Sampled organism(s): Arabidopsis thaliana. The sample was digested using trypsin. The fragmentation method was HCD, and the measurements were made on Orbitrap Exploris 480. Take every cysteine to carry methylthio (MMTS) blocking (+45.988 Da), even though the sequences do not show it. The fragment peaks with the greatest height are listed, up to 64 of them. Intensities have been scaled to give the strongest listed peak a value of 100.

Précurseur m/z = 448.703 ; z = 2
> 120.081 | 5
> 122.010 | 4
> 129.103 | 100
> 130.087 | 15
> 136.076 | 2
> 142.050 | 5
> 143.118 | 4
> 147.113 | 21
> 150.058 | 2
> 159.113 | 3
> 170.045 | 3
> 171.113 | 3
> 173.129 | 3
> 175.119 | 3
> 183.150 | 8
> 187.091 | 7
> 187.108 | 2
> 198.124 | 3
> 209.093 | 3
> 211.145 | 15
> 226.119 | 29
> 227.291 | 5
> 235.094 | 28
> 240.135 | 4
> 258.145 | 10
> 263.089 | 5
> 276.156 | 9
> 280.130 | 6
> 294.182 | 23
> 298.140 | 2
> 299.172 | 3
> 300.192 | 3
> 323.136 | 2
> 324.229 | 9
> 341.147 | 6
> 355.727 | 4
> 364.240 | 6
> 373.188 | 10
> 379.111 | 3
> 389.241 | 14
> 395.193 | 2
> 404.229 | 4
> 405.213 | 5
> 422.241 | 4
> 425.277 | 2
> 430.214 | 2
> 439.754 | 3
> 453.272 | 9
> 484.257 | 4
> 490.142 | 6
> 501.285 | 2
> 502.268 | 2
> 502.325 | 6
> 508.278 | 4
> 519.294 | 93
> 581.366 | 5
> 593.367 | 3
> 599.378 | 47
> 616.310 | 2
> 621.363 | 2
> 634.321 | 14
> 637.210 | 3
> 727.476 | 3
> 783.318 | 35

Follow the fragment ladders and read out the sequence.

Charge 2+ and m/z 448.703 put the neutral mass of the precursor at 895.391 Da.

y series | from C-terminus | start H2O + H+ (19.018):
y1 147.113: +128.095 = K
y2 294.182: +147.069 = F
y3 422.241: +128.059 = Q
y4 519.294: +97.053 = P
y5 634.321: +115.027 = D
y6 783.318: +148.997 = C(+45.99)
Gap between the last y ion and the whole peptide (MH+): 113.08 = L/I

With a calculated mass of 895.393 Da, ICDPQFK is the matched peptide. These steps cannot tell L from I.

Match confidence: 0.99
Peak labels:
mz,ion
129.103,y1-H2O
519.294,y4
783.318,y6
235.094,a2
294.182,y2
147.113,y1
130.087,y1-NH3
634.321,y5
373.188,internal PQF
490.142,internal CDPQ
341.147,internal DPQ
405.213,y3-NH3
120.081,imm. F
263.089,b2
404.229,y3-H2O
422.241,y3
501.285,y4-H2O
502.268,y4-NH3
616.310,y5-H2O